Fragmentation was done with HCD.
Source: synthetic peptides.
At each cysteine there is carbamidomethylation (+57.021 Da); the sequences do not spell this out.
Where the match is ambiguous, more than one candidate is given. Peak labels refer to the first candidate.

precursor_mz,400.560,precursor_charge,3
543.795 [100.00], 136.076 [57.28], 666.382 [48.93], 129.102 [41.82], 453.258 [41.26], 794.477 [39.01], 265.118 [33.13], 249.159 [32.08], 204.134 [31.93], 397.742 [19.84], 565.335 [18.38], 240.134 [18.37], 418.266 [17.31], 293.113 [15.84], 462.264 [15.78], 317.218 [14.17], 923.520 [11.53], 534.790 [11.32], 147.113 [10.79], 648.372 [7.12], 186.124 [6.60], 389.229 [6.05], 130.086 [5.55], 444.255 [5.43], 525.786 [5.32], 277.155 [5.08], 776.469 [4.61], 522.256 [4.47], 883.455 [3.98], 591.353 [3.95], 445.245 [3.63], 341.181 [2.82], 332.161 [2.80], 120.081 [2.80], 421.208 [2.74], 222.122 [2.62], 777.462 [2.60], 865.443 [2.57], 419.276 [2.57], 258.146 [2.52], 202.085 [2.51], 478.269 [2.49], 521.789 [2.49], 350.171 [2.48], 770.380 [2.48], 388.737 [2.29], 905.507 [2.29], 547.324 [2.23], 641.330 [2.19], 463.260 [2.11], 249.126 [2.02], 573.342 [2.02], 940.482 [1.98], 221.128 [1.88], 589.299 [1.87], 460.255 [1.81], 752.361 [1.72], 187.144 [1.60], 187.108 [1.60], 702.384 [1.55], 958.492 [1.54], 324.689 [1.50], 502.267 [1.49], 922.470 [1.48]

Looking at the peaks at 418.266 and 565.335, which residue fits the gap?
The residue mass of phenylalanine (F) is 147.068, which matches the gap of 147.069.

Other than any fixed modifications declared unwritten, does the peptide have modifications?
Negative.

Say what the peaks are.
147.113 y1 +K, 204.134 y2 +G, 317.218 y3 +L, 418.266 y4 +T, 565.335 y5 +F, 666.382 y6 +T, 794.477 y7 +K, 397.742 y7^2, 923.520 y8 +E, 462.264 y8^2, 543.795 y9^2 +Y, 277.155 b2 +IY, 883.455 b7, 129.102 y1-18, 130.086 y1-17, 186.124 y2-18, 187.108 y2-17, 547.324 y5-18, 648.372 y6-18, 324.689 y6-18^2, 776.469 y7-18, 388.737 y7-18^2, 389.229 y7-17^2, 905.507 y8-18, 453.258 y8-18^2, 534.790 y9-18^2, 865.443 b7-18, 249.159 a2, 221.128 int(TF-28), 240.134 int(EK-18), 249.126 int(TF), 258.146 int(EK), 265.118 int(YE-28), 293.113 int(YE), 332.161 int(TFT-18), 350.171 int(TFT), 421.208 int(YEK), 478.269 int(KTFT), 522.256 int(YEKT), 120.081 imm. F, 136.076 imm. Y

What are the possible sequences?
  IYEKTFTLGK: 0.99

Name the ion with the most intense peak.
What appears at m/z 543.795 is y9^2, namely the last 9 residues (YEKTFTLGK), charge 2+.

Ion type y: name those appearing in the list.
y1, y2, y3, y4, y5, y6, y7, y8 and y9.